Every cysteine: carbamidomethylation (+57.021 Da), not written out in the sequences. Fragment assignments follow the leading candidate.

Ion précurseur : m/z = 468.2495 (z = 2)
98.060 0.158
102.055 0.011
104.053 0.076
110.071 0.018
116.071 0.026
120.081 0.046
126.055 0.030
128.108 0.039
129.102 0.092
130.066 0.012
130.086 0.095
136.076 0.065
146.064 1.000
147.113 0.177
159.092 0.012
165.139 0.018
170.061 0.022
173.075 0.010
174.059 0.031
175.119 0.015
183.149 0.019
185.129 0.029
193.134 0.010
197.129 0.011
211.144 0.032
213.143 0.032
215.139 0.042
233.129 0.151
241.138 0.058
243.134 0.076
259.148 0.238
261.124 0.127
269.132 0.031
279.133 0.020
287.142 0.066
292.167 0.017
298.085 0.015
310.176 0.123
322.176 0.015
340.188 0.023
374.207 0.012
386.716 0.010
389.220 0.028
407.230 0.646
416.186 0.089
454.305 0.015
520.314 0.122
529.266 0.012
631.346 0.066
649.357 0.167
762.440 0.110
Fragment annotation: 147.11 y1 +K | 310.18 y2 +Y | 407.23 y3 +P | 520.31 y4 +L | 649.36 y5 +E | 762.44 y6 +I | 174.06 b1 +(+26.02)-M(+15.99) | 287.14 b2 +I | 416.19 b3 +E | 529.27 b4 +L | 129.10 y1-H2O | 130.09 y1-NH3 | 292.17 y2-H2O | 389.22 y3-H2O | 631.35 y5-H2O | 269.13 b2-H2O | 146.06 a1 | 259.15 a2 | 183.15 int. LP-CO | 211.14 int. LP | 215.14 int. IE-CO | 233.13 int. PY-CO | 243.13 int. IE | 261.12 int. PY | 322.18 int. ELP-H2O | 340.19 int. ELP | 374.21 int. LPY | 102.06 imm. E | 104.05 imm. M | 136.08 imm. Y
Best match: (+26.02)-M(+15.99)IELPYK (0.90)
Monoisotopic mass: 934.4834 Da; Precursor mass error: +1.1 ppm; Order not fixed by the main ion series: none

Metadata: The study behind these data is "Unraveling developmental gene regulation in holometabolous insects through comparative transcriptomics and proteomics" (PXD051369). The sample was taken from Bombyx mori. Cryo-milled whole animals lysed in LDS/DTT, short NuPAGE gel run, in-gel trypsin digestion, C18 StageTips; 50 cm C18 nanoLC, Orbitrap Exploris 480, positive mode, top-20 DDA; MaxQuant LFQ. Experimental condition: material: whole animal; time: pupa, day 3 post-pupation; stage: pupa. Peptides were generated by digestion with trypsin. The fragmentation method was HCD, and the measurements were made on Orbitrap Exploris 480.